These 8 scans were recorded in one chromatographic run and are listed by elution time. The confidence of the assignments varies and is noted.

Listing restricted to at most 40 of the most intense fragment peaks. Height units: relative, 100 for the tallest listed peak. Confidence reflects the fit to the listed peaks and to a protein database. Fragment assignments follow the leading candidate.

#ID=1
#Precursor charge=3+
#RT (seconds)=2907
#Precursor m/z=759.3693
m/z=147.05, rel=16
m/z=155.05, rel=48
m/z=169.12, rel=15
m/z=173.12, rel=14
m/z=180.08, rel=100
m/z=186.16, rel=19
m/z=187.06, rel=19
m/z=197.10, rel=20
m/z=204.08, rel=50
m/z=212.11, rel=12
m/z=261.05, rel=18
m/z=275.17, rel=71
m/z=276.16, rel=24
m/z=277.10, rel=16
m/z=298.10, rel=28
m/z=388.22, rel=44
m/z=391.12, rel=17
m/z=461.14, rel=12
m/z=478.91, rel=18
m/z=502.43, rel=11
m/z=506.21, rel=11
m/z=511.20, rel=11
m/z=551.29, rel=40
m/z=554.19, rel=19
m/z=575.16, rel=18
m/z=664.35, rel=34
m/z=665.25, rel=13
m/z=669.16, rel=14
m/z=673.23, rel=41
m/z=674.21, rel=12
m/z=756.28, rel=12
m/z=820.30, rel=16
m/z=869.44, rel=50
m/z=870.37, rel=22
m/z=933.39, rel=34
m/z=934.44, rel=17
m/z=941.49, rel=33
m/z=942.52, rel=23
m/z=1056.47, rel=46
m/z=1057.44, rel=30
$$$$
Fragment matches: 147.05 is y1, 204.08 is y2, 261.05 is b2, 275.17 is y3, 388.22 is y4, 511.20 is b9++, 551.29 is y5, 554.19 is b10++, 575.16 is b5, 664.35 is y6, 665.25 is y6 isotope, 941.49 is y9, 942.52 is y9 isotope, 1056.47 is y10, 1057.44 is y10 isotope
Candidate sequences:
1. IM(+15.99)KGEAD(+57.02)AMSLDGGYLYIAGK 55%
2. IM(+57.02)KGEADAM(+15.99)SLDGGYLYIAGK 10%
These differ only in where the modification sits.

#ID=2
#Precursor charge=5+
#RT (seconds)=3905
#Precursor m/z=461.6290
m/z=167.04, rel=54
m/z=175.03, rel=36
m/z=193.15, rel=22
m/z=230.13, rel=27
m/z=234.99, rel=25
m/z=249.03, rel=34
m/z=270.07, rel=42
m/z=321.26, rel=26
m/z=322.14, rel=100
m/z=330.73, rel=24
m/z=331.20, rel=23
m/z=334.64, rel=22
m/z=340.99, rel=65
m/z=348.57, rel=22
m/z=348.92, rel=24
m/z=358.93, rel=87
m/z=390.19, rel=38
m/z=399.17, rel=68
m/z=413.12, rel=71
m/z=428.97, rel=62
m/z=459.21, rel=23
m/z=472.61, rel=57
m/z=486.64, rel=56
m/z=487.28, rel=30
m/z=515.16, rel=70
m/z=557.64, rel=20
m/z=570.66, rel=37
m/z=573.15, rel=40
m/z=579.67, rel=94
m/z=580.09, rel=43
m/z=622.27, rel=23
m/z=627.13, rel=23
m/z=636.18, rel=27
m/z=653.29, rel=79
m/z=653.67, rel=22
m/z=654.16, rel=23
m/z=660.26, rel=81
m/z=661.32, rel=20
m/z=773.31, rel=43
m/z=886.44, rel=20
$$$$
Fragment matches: 175.03 is y1, 230.13 is y3++, 322.14 is y2, 330.73 is y5++, 459.21 is y3, 486.64 is b7++, 557.64 is y9++, 573.15 is y4, 653.29 is b10++, 660.26 is y5, 661.32 is y5 isotope, 773.31 is y6, 886.44 is y7
Candidate sequences:
1. (+57.02)-FETDREHFADLLLSNHFR 30%
2. FETDREH(+57.02)FADLLLSNHFR 20%
3. FETD(+57.02)REHFADLLLSNHFR 10%
4. FETDRE(+57.02)HFADLLLSNHFR 10%
These differ only in where the modification sits.

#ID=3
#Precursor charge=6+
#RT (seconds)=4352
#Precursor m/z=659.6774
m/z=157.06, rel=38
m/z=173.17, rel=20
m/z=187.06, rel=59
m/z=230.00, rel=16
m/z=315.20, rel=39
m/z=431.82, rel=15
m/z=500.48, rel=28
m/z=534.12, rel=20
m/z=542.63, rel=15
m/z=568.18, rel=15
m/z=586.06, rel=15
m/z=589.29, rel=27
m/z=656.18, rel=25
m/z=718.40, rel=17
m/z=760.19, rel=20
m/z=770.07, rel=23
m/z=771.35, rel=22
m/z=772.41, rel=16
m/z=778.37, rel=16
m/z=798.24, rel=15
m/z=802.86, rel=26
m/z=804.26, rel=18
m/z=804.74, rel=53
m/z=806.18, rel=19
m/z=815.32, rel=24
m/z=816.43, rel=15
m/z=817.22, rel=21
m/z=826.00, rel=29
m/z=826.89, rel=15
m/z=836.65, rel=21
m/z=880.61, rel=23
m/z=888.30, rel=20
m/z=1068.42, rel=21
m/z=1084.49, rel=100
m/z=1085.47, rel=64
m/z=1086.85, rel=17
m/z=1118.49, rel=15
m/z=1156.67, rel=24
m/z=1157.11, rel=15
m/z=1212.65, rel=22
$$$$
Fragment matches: 157.06 is a2, 315.20 is b6++, 589.29 is y5, 718.40 is y6, 771.35 is y7-H2O or b16++, 798.24 is b8-NH3, 804.74 is y22+++, 815.32 is b8, 816.43 is b8 isotope, 880.61 is y25+++, 888.30 is y8, 1068.42 is b11-H2O, 1084.49 is y10, 1085.47 is y10 isotope, 1157.11 is y21++, 1212.65 is y11
Candidate sequences:
1. AISNNEADAVTLDGGLVYEAGLKPN(+0.98)NLKPVVAEFHGTK 25%
2. AISNNEADAVTLDGGLVYEAGLKPNN(+0.98)LKPVVAEFHGTK 25%
3. AISN(+0.98)NEADAVTLDGGLVYEAGLKPNNLKPVVAEFHGTK 5%
4. AISNN(+0.98)EADAVTLDGGLVYEAGLKPNNLKPVVAEFHGTK 5%
These differ only in where the modification sits.

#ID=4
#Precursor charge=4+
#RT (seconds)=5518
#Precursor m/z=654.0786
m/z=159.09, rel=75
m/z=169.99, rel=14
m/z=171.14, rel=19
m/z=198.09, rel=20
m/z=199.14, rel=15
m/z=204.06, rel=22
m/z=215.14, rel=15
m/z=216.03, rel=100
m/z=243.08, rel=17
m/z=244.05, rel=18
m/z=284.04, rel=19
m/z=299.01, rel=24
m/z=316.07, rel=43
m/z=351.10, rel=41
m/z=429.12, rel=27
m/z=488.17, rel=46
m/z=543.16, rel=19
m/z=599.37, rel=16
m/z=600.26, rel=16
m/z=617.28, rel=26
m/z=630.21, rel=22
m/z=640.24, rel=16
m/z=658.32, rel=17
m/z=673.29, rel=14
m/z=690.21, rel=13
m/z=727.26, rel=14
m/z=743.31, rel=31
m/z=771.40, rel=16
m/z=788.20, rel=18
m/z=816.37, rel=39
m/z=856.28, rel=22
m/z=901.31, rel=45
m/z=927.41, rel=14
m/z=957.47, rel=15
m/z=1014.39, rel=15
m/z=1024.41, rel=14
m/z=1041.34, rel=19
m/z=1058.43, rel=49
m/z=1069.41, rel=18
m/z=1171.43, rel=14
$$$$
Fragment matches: 159.09 is immonium W, 204.06 is y2, 216.03 is a2, 244.05 is b2, 351.10 is y3, 429.12 is y11+++, 488.17 is y4, 617.28 is y5, 673.29 is b6, 727.26 is y6-H2O, 788.20 is b7, 816.37 is y7, 901.31 is b8, 927.41 is y8-NH3, 1014.39 is b9, 1041.34 is y9-NH3, 1058.43 is y9, 1171.43 is y10
Candidate sequences:
1. (+57.02)-SVDGKEDLIWELLNQAQEHFGK 65%

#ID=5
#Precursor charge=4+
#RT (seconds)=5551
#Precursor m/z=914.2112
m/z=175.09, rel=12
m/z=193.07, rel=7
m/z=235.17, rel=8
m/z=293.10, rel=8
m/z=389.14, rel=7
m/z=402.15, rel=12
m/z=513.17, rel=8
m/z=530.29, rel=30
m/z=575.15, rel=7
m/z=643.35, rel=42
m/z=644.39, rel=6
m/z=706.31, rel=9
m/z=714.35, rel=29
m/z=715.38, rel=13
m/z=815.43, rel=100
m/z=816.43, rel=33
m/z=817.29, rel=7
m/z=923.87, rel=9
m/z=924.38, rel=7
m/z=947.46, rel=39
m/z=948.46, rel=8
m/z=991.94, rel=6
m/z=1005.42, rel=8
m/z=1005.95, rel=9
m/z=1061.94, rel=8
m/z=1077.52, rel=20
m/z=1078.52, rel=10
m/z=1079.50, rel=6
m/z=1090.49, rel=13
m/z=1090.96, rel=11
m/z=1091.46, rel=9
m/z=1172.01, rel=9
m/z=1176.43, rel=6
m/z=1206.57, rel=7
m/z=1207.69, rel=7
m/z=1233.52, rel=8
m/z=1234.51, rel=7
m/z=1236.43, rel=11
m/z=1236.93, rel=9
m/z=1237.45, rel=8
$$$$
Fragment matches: 175.09 is y1, 389.14 is b4, 402.15 is y3, 513.17 is y4-NH3, 530.29 is y4, 575.15 is b6-H2O, 643.35 is y5, 644.39 is y5 isotope, 706.31 is b7, 714.35 is y6, 715.38 is y6 isotope, 815.43 is y7, 816.43 is y7 isotope, 947.46 is b9, 948.46 is b9 isotope, 1077.52 is y9, 1078.52 is y9 isotope, 1206.57 is y10, 1207.69 is y10 isotope
Candidate sequences:
1. DSADGFLKIPSKM(+57.02)DFELYLGYEYVTALQNLR 20%
2. DSADGFLKIPSKMD(+57.02)FELYLGYEYVTALQNLR 5%
These differ only in where the modification sits.

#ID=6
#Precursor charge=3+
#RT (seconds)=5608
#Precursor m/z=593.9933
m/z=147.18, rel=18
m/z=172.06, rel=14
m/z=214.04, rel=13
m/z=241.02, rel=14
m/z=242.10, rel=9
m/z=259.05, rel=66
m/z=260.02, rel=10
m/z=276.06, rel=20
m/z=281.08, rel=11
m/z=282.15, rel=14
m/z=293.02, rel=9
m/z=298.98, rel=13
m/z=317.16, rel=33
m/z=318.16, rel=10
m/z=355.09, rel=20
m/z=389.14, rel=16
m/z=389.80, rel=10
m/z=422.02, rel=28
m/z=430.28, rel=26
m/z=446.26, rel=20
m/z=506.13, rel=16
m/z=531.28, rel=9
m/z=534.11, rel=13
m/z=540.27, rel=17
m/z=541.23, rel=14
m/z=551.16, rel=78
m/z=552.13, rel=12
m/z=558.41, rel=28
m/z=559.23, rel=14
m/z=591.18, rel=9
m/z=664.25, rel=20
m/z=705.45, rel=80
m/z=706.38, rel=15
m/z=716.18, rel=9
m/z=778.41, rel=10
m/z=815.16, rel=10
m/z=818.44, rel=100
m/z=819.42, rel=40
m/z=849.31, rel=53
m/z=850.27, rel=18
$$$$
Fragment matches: 147.18 is y1, 241.02 is b2-H2O, 259.05 is b2, 317.16 is y3, 422.02 is b3, 430.28 is y4, 534.11 is b4-NH3, 540.27 is y5-H2O, 551.16 is b4, 552.13 is b4 isotope, 558.41 is y5, 559.23 is y5 isotope, 664.25 is b5, 705.45 is y6, 706.38 is y6 isotope, 778.41 is b6, 818.44 is y7 or y14++, 849.31 is b7, 850.27 is b7 isotope
Candidate sequences:
1. (+57.02)-SNYELNAILFQLGIK 75%

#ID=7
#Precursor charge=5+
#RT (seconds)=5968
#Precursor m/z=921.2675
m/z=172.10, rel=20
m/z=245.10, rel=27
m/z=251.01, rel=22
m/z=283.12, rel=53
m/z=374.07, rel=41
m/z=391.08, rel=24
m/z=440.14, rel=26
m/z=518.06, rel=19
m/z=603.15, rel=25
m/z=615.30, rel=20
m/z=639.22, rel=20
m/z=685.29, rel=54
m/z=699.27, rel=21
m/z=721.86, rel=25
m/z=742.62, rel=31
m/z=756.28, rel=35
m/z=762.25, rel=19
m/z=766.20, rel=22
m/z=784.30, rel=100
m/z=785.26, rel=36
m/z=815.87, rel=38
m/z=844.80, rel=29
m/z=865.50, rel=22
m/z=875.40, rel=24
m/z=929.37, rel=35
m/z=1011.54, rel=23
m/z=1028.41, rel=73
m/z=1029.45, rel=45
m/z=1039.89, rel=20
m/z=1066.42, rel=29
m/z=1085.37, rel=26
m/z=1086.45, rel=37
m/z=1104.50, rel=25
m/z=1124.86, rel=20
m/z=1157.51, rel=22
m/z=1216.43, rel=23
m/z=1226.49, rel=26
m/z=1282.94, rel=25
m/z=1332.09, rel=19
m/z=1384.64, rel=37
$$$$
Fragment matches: 251.01 is b2, 685.29 is b6, 742.62 is y12++, 756.28 is a7, 784.30 is b7, 785.26 is b7 isotope, 815.87 is y13++, 865.50 is y14++, 929.37 is y15++, 1028.41 is y8, 1029.45 is y8 isotope, 1066.42 is b10, 1104.50 is y17++, 1332.09 is y21++, 1384.64 is y11
Candidate sequences:
1. LHTDAFVPGQPFELQFLVLENE(+57.02)YQVFVNNKPIC(+57.02)QFAHR 15%
2. LHTDAFVPGQPFELQFLVLE(+57.02)NEYQVFVNNKPIC(+57.02)QFAHR 10%
3. LHTDAFVPGQPFE(+57.02)LQFLVLENEYQVFVNNKPIC(+57.02)QFAHR 5%
These differ only in where the modification sits.

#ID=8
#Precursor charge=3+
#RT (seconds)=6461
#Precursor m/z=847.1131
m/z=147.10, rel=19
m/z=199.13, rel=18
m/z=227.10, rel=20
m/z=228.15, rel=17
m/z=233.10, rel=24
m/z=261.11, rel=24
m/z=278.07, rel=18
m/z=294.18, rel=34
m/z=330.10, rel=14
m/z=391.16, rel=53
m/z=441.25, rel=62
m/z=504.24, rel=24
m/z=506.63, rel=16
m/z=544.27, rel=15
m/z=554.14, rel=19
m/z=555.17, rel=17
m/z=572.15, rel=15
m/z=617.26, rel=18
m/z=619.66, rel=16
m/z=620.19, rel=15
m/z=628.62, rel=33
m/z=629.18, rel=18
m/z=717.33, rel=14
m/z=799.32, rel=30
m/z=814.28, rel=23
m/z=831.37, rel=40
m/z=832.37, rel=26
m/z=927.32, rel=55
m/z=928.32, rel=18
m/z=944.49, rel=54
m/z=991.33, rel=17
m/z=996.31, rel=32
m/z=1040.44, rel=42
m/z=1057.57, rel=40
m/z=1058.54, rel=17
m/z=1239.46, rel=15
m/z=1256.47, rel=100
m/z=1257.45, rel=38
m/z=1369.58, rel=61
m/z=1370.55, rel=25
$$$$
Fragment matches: 147.10 is y1, 233.10 is a2, 261.11 is b2, 294.18 is y2, 441.25 is y3, 619.66 is b10-H2O++, 628.62 is b10++, 717.33 is y5, 799.32 is b6, 814.28 is y6-NH3, 831.37 is y6, 832.37 is y6 isotope, 927.32 is b7, 928.32 is b7 isotope, 944.49 is y7, 1040.44 is b8, 1057.57 is y8, 1058.54 is y8 isotope, 1239.46 is b10-NH3, 1256.47 is b10, 1257.45 is b10 isotope, 1369.58 is b11, 1370.55 is b11 isotope
Candidate sequences:
1. LFNDH(+57.02)DQLTDLILLNYIFFK 40%
2. LFND(+57.02)HDQLTDLILLNYIFFK 15%
3. LFNDHD(+57.02)QLTDLILLNYIFFK 15%
These differ only in where the modification sits.

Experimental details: The digestion used trypsin. How were the ions fragmented? By HCD. Fragments were measured at unit resolution, so match them within 0.5 m/z.